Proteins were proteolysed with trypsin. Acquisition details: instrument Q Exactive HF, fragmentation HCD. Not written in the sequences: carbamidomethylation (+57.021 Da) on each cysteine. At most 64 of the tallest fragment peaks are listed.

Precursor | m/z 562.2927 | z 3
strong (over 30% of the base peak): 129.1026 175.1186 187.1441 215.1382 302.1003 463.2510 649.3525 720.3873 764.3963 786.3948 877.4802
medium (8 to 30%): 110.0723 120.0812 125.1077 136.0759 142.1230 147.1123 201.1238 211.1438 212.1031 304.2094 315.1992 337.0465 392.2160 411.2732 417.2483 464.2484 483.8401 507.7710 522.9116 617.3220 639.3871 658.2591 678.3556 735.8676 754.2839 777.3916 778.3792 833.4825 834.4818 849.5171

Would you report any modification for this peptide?
Modifications to report: none.

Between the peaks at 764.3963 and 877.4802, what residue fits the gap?
The match is leucine or isoleucine (L/I): gap 113.0839, residue mass 113.0841.

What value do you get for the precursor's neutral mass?
Computed: 1683.856 Da. Method: (m/z − 1.00728) × 3.

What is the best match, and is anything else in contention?
LTDLNNHLFAELER
Probability: 99%

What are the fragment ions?
187.14	a_2
764.40	y_6
877.48	y_7
215.14	b_2
786.39	y_13²⁺
175.12	y_1
735.87	y_12²⁺
120.08	imm(F)
678.36	y_11²⁺
110.07	imm(H)
617.32	y_5
777.39	y_13-H2O²⁺
507.77	y_8²⁺
417.25	y_3
Likely co-fragmented peptide: SKVPNLPLIASVAGSTK [z=3] - y_1 147.11, b_3 315.20, y_4 392.22, y_5 463.25, y_7 649.35, y_8 720.39, b_8 849.52